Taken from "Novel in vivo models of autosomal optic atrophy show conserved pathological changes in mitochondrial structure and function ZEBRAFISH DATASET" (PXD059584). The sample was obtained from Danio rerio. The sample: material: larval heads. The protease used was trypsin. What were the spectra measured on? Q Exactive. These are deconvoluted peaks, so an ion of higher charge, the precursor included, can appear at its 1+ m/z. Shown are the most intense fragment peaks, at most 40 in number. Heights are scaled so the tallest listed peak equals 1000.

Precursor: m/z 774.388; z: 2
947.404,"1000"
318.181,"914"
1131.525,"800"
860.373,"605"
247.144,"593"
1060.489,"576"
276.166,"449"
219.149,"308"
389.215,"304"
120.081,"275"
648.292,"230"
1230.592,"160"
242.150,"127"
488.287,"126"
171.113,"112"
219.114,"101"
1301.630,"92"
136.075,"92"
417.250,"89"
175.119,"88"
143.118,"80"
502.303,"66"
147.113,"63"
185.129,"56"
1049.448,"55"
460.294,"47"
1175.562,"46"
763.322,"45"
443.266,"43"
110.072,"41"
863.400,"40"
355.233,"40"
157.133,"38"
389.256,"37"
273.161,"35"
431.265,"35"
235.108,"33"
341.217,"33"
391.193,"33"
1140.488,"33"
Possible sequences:
1. VFAVAISPDQEDTR (confidence 99%)
Elemental formula: C67H106N18O24 | Calculated monoisotopic mass: 1546.7627 Da | Intensity explained: 92% | Species: Danio rerio | Neutral mass: 1546.761 Da
Peak identities:
175.119	y1
276.166	y2
391.193	y3
648.292	y5
763.322	y6
860.373	y7
947.404	y8
1060.489	y9
1131.525	y10
1230.592	y11
1301.630	y12
247.144	b2
318.181	b3
417.250	b4
488.287	b5
219.149	a2
389.256	a4
460.294	a5
143.118	AV-CO internal
157.133	AI-CO internal
171.113	AV internal
185.129	AI internal
219.114	FA internal
242.150	AVA internal
355.233	AVAI internal
389.215	FAVA internal
120.081	imm(F)